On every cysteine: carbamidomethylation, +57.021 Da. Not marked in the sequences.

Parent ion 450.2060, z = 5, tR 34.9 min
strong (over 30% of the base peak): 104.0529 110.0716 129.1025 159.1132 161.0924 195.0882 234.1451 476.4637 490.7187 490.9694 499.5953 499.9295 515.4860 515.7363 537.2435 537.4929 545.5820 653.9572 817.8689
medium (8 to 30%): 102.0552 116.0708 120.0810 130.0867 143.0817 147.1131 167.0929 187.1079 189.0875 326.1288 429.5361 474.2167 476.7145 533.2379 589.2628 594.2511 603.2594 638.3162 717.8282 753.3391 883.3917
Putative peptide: TSVGHMP[+15.9949]STKEEGHDFQESK
Estimated confidence: weak, 55%
Also possible: TSVGHM[+15.9949]PSTKEEGHDFQESK [weak, 45%]
Too few site-determining ions to place the modification firmly.
Neutral mass: 2245.994 Da
Annotated peaks (best match): 147.1131 y1 | 234.1451 y2 | 638.3162 y5 | 753.3391 y6 | 474.2167 y8++ | 603.2594 y10++ | 717.8282 y12++ | 817.8689 y14++ | 545.5820 y14+++ | 883.3917 y15++ | 589.2628 y15+++ | 653.9572 y17+++ | 189.0875 b2 | 129.1025 y1-H2O | 130.0867 y1-NH3 | 594.2511 y10-H2O++ | 161.0924 a2 | 159.1132 SV-CO internal | 167.0929 GH-CO internal | 187.1079 SV internal | 195.0882 GH internal | 326.1288 GHM internal | 102.0552 E immonium | 104.0529 M immonium | 110.0716 H immonium | 120.0810 F immonium

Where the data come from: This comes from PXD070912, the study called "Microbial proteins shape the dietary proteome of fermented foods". Digestion enzyme: trypsin. The fragmentation method was HCD, and the measurements were made on Orbitrap Exploris 480.